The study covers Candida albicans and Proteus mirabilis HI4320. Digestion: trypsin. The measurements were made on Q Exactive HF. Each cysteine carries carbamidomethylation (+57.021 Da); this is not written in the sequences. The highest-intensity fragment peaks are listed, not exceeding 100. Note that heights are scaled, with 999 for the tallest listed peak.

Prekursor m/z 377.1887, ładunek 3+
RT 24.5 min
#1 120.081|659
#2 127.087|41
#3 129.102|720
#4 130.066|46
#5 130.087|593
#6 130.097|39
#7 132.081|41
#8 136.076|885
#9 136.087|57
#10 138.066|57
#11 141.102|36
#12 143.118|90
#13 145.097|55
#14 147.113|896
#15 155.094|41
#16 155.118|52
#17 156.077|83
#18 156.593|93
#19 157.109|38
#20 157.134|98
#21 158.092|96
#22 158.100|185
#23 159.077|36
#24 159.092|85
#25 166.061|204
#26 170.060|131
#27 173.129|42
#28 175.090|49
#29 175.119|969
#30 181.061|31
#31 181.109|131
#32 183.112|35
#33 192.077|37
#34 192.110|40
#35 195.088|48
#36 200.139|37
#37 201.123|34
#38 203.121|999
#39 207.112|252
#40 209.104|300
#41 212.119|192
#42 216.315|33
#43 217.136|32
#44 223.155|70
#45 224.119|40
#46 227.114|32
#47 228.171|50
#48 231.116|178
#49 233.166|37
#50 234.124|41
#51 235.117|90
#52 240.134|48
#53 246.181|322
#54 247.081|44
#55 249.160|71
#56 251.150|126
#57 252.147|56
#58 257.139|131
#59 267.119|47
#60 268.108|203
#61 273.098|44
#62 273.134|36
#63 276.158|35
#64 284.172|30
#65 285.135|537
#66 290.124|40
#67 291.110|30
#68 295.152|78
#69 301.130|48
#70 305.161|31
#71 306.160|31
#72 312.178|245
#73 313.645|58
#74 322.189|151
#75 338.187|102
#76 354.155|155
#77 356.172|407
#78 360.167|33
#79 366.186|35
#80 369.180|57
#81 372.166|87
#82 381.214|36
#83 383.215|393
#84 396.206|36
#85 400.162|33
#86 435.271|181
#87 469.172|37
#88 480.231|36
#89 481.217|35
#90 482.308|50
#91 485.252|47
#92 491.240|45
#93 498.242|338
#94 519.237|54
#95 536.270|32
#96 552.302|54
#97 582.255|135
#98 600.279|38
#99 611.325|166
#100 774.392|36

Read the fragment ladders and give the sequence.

Since the precursor at m/z 377.1887 has charge 3+, its neutral mass is 1128.544 Da.

y ladder as read from the C-terminus, with water plus a proton (19.018) as the base:
y1 175.119: +156.101 = R
y2 312.178: +137.059 = H
y3 383.215: +71.037 = A
y4 498.242: +115.027 = D
y5 611.325: +113.083 = L/I
y6 774.392: +163.067 = Y
What is left from the last y ion to MH+: 355.16 = a gap, left open

With a proton (1.007) as the starting point, the b ladder from the N-terminus reads:
b2 285.135: +284.128 = a mass that would fit F + H
b3 356.172: +71.037 = A
b4 519.237: +163.065 = Y

From these steps alone: {284.128}AYLDAHR. L = Leu or Ile.

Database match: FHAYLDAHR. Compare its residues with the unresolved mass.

284.128 Da is FH, whose residues add up to 284.127.
The whole peptide comes to 1128.546 Da, against 1128.544 measured.

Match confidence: very strong
Interpreted peaks:
120.081  imm F
136.076  imm Y
156.593  y2²⁺
157.109  y1-H2O
158.092  y1-NH3
175.119  y1
192.110  y3²⁺
257.139  a2
285.135  b2
295.152  y2-NH3
312.178  y2
356.172  b3
366.186  y3-NH3
372.166  internal HAY
383.215  y3
480.231  y4-H2O
481.217  y4-NH3
485.252  internal HAYL
491.240  a4
498.242  y4
519.237  b4
611.325  y5
774.392  y6